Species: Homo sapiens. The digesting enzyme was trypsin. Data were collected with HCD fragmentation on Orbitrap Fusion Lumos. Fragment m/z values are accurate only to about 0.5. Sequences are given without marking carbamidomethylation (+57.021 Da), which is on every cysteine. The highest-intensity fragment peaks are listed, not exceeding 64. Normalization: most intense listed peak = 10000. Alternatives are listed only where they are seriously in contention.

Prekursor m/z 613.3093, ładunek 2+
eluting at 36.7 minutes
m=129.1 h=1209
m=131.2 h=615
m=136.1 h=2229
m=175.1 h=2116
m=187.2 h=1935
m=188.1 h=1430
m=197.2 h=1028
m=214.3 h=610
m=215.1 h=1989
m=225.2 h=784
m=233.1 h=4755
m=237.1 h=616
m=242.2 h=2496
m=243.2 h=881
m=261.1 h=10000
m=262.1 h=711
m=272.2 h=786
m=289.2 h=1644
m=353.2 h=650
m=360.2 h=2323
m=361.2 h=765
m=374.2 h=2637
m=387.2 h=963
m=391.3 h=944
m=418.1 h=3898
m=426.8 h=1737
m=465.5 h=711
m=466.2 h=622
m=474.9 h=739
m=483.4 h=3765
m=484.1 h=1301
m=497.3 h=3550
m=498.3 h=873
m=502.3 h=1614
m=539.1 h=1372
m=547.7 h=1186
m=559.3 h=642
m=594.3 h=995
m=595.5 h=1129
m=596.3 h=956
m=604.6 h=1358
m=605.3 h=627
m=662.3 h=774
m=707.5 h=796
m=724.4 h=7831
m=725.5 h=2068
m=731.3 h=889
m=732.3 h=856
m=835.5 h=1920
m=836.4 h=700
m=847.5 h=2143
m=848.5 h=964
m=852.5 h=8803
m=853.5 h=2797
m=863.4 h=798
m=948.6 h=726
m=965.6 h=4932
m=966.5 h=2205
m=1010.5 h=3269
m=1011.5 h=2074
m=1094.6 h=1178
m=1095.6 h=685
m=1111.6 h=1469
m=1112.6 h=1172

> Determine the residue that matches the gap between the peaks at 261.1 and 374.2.
The gap comes to 113.1. The residue that fits is leucine or isoleucine (L/I), residue mass 113.1.

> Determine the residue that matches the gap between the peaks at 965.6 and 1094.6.
The step is 129.0; glutamate (E) has residue mass 129.0 and matches it.

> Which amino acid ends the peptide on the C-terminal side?
Arginine, written R.

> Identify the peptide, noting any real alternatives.
MEIQLNHANR
Confidence in the match: very high

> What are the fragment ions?
175.1 → y1
233.1 → a2
261.1 → b2
272.2 → y2-NH3
289.2 → y2
360.2 → y3
361.2 → y3 isotope
374.2 → b3
426.8 → y7++
483.4 → y8++
497.3 → y4
498.3 → y4 isotope
502.3 → b4
547.7 → y9++
594.3 → y5-NH3
604.6 → prec-H2O++
707.5 → y6-NH3
724.4 → y6
725.5 → y6 isotope
835.5 → y7-NH3
836.4 → y7-NH3 isotope
852.5 → y7
853.5 → y7 isotope
948.6 → y8-NH3
965.6 → y8
966.5 → y8 isotope
1094.6 → y9
1095.6 → y9 isotope

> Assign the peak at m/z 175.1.
Peak at m/z 175.1, assigned y1: the last residue (R), charge 1+.

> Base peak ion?
At m/z 261.1 the ion is b2, which denotes the first 2 residues (ME), charge 1+.

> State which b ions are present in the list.
b2, b3 and b4.

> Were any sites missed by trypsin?
Count: 0.